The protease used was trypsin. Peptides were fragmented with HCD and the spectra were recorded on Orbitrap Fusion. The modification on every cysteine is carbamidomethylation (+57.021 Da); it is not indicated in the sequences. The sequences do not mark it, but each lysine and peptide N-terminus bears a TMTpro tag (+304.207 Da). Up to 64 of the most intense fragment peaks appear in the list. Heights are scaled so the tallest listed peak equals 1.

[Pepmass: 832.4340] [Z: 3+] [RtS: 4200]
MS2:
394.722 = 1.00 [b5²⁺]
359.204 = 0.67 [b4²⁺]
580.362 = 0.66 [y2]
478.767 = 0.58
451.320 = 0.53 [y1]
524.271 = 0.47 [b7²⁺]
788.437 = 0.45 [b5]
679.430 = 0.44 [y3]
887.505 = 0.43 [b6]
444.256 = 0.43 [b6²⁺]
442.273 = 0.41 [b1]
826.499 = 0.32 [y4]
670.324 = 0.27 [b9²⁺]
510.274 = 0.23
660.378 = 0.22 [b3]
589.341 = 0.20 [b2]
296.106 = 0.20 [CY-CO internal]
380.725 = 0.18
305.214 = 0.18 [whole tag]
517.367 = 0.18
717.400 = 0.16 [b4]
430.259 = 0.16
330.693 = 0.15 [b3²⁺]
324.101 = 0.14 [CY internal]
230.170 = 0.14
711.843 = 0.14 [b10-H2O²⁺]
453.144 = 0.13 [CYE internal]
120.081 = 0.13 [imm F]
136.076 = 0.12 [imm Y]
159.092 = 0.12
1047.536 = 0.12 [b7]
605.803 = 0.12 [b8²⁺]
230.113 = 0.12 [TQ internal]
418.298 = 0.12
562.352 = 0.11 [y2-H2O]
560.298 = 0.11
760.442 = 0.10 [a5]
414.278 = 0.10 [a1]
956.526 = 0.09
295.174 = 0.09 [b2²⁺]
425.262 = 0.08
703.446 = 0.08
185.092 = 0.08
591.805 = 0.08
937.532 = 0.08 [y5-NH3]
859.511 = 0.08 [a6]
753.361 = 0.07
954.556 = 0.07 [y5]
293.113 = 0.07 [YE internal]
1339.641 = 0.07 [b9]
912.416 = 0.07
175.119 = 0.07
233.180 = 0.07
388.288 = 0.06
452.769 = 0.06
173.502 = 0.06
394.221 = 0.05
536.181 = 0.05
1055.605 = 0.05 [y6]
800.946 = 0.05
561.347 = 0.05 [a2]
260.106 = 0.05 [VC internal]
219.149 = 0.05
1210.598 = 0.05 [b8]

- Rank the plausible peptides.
  HFAGAVCYETTQFVEK
Confidence in the match: 0.99
Close rivals: none found

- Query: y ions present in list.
  y1, y2, y3, y4, y5 and y6.

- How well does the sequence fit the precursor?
  From the calculated m/z, 832.4343, an error of -0.4 ppm follows.